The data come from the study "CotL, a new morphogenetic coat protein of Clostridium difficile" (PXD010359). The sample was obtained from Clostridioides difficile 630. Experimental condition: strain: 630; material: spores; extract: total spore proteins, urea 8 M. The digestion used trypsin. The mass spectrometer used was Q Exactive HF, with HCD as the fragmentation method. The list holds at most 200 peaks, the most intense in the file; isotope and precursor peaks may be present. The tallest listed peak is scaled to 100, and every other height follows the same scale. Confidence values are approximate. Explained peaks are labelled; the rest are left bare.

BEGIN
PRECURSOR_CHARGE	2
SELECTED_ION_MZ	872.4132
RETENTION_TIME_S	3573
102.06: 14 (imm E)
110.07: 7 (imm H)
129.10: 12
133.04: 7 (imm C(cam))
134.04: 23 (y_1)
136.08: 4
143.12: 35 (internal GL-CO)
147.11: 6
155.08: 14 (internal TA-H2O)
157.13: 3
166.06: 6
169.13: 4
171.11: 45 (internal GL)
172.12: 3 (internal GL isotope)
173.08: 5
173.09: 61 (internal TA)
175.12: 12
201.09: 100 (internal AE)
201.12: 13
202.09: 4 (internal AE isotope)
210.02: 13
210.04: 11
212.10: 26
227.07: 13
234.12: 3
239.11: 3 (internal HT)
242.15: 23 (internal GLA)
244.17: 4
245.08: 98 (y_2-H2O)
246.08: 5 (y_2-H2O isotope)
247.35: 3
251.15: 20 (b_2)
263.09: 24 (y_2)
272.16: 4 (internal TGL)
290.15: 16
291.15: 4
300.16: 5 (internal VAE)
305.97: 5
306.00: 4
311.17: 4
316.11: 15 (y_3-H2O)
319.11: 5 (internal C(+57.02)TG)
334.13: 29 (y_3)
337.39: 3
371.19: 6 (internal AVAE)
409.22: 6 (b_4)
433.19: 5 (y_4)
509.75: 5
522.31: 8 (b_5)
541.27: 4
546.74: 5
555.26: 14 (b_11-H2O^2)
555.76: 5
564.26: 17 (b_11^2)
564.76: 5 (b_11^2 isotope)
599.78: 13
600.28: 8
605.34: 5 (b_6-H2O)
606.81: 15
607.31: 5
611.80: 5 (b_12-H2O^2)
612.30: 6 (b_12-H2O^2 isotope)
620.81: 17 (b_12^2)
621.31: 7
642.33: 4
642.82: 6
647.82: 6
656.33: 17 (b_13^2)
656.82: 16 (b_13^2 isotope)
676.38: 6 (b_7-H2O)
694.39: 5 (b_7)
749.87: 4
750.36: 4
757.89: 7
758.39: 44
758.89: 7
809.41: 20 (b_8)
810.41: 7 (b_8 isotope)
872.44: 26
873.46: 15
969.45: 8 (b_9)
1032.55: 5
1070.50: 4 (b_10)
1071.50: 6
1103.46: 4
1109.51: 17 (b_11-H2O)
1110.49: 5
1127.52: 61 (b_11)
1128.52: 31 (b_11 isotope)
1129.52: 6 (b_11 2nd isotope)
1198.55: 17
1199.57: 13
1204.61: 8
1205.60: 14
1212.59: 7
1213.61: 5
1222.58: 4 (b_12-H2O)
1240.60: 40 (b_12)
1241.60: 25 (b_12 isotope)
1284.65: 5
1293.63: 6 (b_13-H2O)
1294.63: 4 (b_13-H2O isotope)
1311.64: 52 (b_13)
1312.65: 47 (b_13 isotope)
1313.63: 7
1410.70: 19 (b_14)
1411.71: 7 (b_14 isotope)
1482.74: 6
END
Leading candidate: IHTGLTADC(+57.02)TGLAVAED (0.99)
Mods: carbamidomethylation on C9 | Formula: C72H118N20O28S | Mass error: -1.5 ppm | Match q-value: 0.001 | Protein: Electron transfer flavoprotein subunit alpha (etfA3, Q18AQ5) | Residues: 112-128 | Measured neutral mass: 1742.812 Da | Cleavage: one end was not made by the enzyme